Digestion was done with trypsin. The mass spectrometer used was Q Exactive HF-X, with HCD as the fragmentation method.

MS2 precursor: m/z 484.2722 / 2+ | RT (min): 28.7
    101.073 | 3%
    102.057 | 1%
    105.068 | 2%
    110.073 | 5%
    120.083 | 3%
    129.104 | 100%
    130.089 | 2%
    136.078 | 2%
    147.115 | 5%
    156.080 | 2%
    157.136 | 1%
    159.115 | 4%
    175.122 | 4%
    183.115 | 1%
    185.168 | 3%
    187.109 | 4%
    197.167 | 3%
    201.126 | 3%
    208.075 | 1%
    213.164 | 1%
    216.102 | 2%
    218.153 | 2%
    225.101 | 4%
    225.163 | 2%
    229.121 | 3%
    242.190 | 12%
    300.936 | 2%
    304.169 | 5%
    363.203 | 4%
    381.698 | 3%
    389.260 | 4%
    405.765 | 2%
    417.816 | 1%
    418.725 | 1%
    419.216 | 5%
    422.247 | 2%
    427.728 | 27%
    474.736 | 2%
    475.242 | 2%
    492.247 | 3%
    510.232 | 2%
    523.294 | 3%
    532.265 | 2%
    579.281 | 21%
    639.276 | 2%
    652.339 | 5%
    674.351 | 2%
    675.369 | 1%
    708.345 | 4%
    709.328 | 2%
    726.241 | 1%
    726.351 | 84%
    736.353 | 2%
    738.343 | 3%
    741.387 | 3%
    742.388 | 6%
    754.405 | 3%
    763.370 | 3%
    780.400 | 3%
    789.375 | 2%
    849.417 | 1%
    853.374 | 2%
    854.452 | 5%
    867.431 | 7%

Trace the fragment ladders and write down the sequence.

Taking the precursor at m/z 484.2722 with its charge of 2+, we get a neutral mass of 966.530 Da.

y ladder, starting at 19.018 for water plus a proton, read from the C-terminus:
y1 175.122: +156.104 = R
y3 363.203: +188.081 = perhaps G + M, or S + T (order unknown)
y4 492.247: +129.044 = E
y5 579.281: +87.034 = S
y6 726.351: +147.070 = F
y7 854.452: +128.101 = K
Delta mass, final y ion to intact peptide (MH+): 113.09 = L/I

Stepping through the b ions from the N-terminus, beginning from a proton (1.007):
b2 242.190: +241.183 = perhaps K + L/I (order unknown)
b3 389.260: +147.070 = F

Putting the steps together: LKFSE<188.081>R. This is not a full sequence. Each L may be isoleucine.

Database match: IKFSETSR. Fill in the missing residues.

188.081 = TS (calculated 188.080)
Its calculated mass is 966.513 Da, and the precursor gives 966.530.

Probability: 99%
Ion assignments: 102.057 is imm. E | 120.083 is imm. F | 175.122 is y1 | 225.163 is b2-NH3 | 242.190 is b2 | 363.203 is y3 | 389.260 is b3 | 418.725 is y7-H2O++ | 419.216 is y7-NH3++ | 427.728 is y7++ | 492.247 is y4 | 579.281 is y5 | 708.345 is y6-H2O | 709.328 is y6-NH3 | 726.351 is y6 | 854.452 is y7
Another precursor seems to contribute: VSQETGFAK, charge 2, m/z 483.75; its peaks: 147.115 is y1 | 187.109 is b2 | 218.153 is y2 | 422.247 is y4 | 523.294 is y5 | 652.339 is y6 | 780.400 is y7 | 867.431 is y8